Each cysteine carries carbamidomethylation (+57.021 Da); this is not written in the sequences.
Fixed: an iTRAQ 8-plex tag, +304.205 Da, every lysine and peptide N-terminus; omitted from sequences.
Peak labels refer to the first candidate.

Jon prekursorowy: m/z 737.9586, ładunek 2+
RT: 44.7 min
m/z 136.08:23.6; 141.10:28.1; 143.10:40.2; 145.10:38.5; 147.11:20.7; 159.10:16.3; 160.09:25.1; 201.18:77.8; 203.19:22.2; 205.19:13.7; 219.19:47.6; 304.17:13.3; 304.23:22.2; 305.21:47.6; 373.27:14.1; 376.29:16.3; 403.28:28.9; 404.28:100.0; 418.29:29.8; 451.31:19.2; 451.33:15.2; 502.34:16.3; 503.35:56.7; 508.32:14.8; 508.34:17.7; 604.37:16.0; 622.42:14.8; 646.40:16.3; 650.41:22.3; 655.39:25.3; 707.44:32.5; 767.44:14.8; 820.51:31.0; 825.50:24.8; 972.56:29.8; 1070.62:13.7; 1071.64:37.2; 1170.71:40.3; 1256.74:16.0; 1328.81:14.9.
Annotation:
- y1, 451.31
- y2, 508.34
- y3, 655.39
- y5, 825.50
- y6, 972.56
- y7, 1071.64
- b1, 404.28
- b2, 503.35
- b3, 650.41
- b4, 707.44
- b5, 820.51
- a1, 376.29
- a3, 622.42
First choice: VVFGLFGK
Certainty: confident, 99%
Monoisotopic mass: 1473.9169 Da | Share of listed intensity explained: 38% | Measured neutral mass: 1473.903 Da | Order not fixed by the main ion series: none

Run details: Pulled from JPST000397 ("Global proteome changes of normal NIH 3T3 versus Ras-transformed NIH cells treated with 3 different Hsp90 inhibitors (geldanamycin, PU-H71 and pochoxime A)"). Species: Mus musculus. Conditions of this sample: material: cultured fibroblast cells; time: 24 h treatment; medium: DMEM with 10% fetal bovine serum; mixed in run: normal NIH-3T3 and Ras-transformed NIH-3T3 cells treated with vehicle (DMSO), geldanamycin, PU-H71 or pochoxime A. The proteins had been digested by trypsin. The instrument used was TripleTOF 5600.